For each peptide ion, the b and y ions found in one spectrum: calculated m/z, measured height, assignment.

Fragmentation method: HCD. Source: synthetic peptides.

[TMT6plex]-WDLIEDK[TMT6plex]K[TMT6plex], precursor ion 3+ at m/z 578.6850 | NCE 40
367.270: 880 [y2++],
376.276: 570 [y1],
416.250: 200 [b1],
424.784: 200 [y3++],
489.305: 130 [y4++],
531.276: 1000 [b2],
545.847: 170 [y5++],
602.389: 480 [y6++],
644.361: 400 [b3],
659.903: 400 [y7++],
733.534: 130 [y2],
757.445: 240 [b4],
848.561: 60 [y3],
886.487: 170 [b5],
977.603: 170 [y4],
1001.514: 510 [b6],
1090.687: 90 [y5],
1318.798: 60 [y7]

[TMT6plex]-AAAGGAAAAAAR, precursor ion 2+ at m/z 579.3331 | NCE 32
175.119: 700 [y1],
246.156: 40 [y2],
301.174: 40 [y7++],
301.207: 600 [b1],
317.193: 30 [y3],
372.244: 510 [b2],
388.230: 50 [y4],
443.282: 370 [b3],
459.267: 70 [y5],
500.303: 100 [b4],
530.305: 50 [y6],
557.324: 170 [b5],
601.342: 70 [y7],
628.362: 360 [b6],
658.363: 190 [y8],
699.399: 500 [b7],
715.385: 670 [y9],
770.436: 480 [b8],
786.422: 740 [y10],
841.473: 510 [b9],
857.459: 1000 [y11],
912.510: 450 [b10],
983.547: 410 [b11]

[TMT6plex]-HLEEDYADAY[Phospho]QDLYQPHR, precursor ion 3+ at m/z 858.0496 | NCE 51
175.119: 460 [y1],
184.118: 40 [b1++],
240.660: 20 [b2++],
305.182: 140 [b3++],
312.178: 70 [y2],
367.229: 1000 [b1],
369.703: 70 [b4++],
409.231: 270 [y3],
427.216: 180 [b5++],
480.313: 310 [b2],
508.748: 10 [b6++],
537.289: 30 [y4],
609.356: 190 [b3],
700.353: 40 [y5],
738.398: 70 [b4],
813.437: 40 [y6],
853.425: 290 [b5],
928.464: 20 [y7],
1202.553: 10 [b8]

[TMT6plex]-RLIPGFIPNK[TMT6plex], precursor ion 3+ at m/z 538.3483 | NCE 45
193.639: 150 [b1++],
250.181: 80 [b2++],
294.189: 130 [y3++],
306.723: 110 [b3++],
355.250: 70 [b4++],
376.276: 550 [y1],
383.760: 390 [b5++],
386.271: 230 [b1],
457.295: 100 [b6++],
490.319: 710 [y2],
499.355: 120 [b2],
587.371: 1000 [y3],
612.439: 160 [b3],
700.456: 20 [y4],
709.492: 30 [b4],
766.514: 480 [b5],
913.582: 210 [b6]

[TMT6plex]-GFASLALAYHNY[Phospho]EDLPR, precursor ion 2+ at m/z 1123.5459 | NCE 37
175.119: 290 [y1],
272.172: 400 [y2],
287.192: 280 [b1],
385.256: 1000 [y3],
434.260: 340 [b2],
500.283: 160 [y4],
505.297: 290 [b3],
592.329: 470 [b4],
630.851: 40 [b10++],
705.413: 420 [b5],
776.450: 590 [b6],
889.534: 340 [b7],
931.422: 110 [b14++],
960.572: 340 [b8],
986.398: 70 [y7],
1286.520: 110 [y9],
1357.557: 120 [y10],
1470.641: 70 [y11],
1541.678: 70 [y12]

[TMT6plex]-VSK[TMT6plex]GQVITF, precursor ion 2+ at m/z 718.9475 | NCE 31
166.086: 20 [y1],
267.134: 60 [y2],
329.239: 70 [b1],
415.779: 20 [b4++],
416.271: 20 [b2],
479.808: 380 [b5++],
529.342: 870 [b6++],
585.884: 1000 [b7++],
636.408: 510 [b8++],
773.529: 10 [b3],
958.609: 40 [b5],
1021.624: 10 [y7],
1057.677: 40 [b6],
1108.656: 80 [y8],
1170.761: 30 [b7]

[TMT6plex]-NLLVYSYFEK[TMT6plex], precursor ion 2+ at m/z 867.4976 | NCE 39
344.213: 720 [b1],
376.276: 470 [y1],
457.297: 810 [b2],
505.318: 240 [y2],
570.381: 1000 [b3],
652.387: 250 [y3],
669.450: 580 [b4],
815.450: 160 [y4],
832.513: 210 [b5],
902.482: 310 [y5],
919.545: 170 [b6],
1065.545: 410 [y6],
1082.608: 50 [b7],
1164.614: 210 [y7],
1229.677: 30 [b8],
1277.698: 110 [y8],
1358.719: 30 [b9],
1390.782: 60 [y9]

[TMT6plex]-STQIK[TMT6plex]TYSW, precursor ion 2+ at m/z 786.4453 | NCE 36
205.097: 60 [y1],
292.129: 130 [y2],
317.202: 410 [b1],
418.250: 290 [b2],
508.829: 630 [b5++],
546.308: 1000 [b3],
559.353: 630 [b6++],
640.884: 570 [b7++],
659.393: 620 [b4],
684.400: 500 [b8++],
913.498: 460 [y5],
1016.650: 50 [b5],
1026.582: 180 [y6],
1117.698: 30 [b6],
1154.641: 120 [y7],
1255.688: 160 [y8]

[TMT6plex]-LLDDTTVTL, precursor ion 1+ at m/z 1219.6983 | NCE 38
233.150: 30 [y2],
343.254: 710 [b1],
456.338: 290 [b2],
571.365: 610 [b3],
686.392: 1000 [b4],
787.440: 350 [b5],
888.488: 340 [b6],
987.556: 80 [b7],
1088.604: 30 [b8]

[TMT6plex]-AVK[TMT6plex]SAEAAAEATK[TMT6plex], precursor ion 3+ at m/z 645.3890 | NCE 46
239.165: 10 [y2++],
376.276: 370 [y1],
379.270: 280 [b3++],
422.786: 470 [b4++],
458.305: 360 [b5++],
477.323: 310 [y2],
522.826: 1000 [b6++],
548.361: 330 [y3],
558.345: 490 [b7++],
593.863: 220 [b8++],
629.382: 50 [b9++],
677.403: 130 [y4],
693.903: 10 [b10++],
748.440: 130 [y5],
757.534: 50 [b3],
819.477: 60 [y6],
844.566: 60 [b4],
890.514: 50 [y7],
915.603: 40 [b5],
1019.557: 10 [y8],
1044.645: 60 [b6],
1115.682: 30 [b7],
1186.720: 20 [b8]

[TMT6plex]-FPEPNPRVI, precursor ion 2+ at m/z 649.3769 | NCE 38
132.102: 10 [y1],
231.170: 130 [y2],
377.239: 1000 [b1],
474.291: 40 [b2],
484.324: 180 [y4],
534.295: 250 [b7++],
583.830: 30 [b8++],
598.367: 20 [y5],
603.334: 480 [b3],
695.420: 620 [y6],
700.387: 20 [b4],
814.430: 250 [b5],
824.462: 20 [y7],
911.482: 10 [b6],
921.515: 540 [y8]

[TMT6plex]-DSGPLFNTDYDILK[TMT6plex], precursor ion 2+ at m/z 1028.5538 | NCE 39
345.197: 650 [b1],
376.276: 1000 [y1],
432.229: 360 [b2],
489.251: 440 [b3],
489.360: 520 [y2],
586.303: 160 [b4],
602.444: 570 [y3],
699.387: 440 [b5],
717.471: 140 [y4],
846.456: 220 [b6],
880.534: 240 [y5],
960.499: 150 [b7],
995.561: 80 [y6],
1061.547: 40 [b8],
1096.609: 90 [y7],
1176.573: 210 [b9],
1210.652: 110 [y8],
1339.637: 30 [b10],
1357.720: 70 [y9],
1454.664: 200 [b11],
1470.804: 10 [y10],
1624.878: 10 [y12],
1680.832: 10 [b13],
1711.910: 10 [y13]

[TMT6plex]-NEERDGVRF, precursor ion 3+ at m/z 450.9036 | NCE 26
166.086: 50 [y1],
322.187: 20 [y2],
344.213: 90 [b1],
375.206: 120 [y6++],
379.703: 80 [b4++],
437.217: 190 [b5++],
439.728: 1000 [y7++],
465.728: 40 [b6++],
473.256: 750 [b2],
478.277: 200 [y4],
515.262: 110 [b7++],
593.304: 140 [y5],
602.298: 120 [b3]

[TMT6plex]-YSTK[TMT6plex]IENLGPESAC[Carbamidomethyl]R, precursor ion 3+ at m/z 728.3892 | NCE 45
175.119: 1000 [y1],
335.150: 160 [y2],
393.234: 470 [b1],
406.187: 170 [y3],
469.789: 390 [b4++],
480.266: 230 [b2],
493.219: 610 [y4],
526.331: 120 [b5++],
581.313: 150 [b3],
590.853: 370 [b6++],
647.874: 590 [b7++],
704.416: 160 [b8++],
719.314: 260 [y6],
732.927: 230 [b9++],
776.336: 580 [y7],
781.453: 220 [b10++],
889.420: 200 [y8],
1003.463: 290 [y9],
1132.505: 150 [y10],
1245.589: 130 [y11]